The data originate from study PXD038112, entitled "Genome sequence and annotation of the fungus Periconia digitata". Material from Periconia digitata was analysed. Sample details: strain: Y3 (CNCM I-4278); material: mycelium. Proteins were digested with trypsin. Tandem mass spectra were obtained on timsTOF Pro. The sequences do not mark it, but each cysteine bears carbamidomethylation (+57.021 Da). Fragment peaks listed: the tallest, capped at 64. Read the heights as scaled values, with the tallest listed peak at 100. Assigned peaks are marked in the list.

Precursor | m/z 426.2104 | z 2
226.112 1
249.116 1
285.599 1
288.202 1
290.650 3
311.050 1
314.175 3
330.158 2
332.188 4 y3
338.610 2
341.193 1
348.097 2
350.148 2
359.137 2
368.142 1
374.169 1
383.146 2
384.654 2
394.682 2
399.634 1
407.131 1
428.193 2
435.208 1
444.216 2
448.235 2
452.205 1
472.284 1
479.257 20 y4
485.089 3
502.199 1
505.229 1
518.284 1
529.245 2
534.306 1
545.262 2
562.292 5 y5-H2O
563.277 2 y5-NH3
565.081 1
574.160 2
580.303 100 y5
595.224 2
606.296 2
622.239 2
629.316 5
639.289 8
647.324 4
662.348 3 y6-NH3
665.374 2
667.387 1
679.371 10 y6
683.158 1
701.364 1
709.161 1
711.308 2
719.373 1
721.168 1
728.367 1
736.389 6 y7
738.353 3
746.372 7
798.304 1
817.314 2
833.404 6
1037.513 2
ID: DGVTFQGK
Conf.: 99%
Modifications: none
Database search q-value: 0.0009
Protein: Fatty acid synthase subunit alpha (PDIGIT_LOCUS13350, A0A9W4UQV6)
Residues: 646-653
Organism: Periconia digitata
Neutral mass: 850.406 Da
Order not shown by the fragments: Q6-K8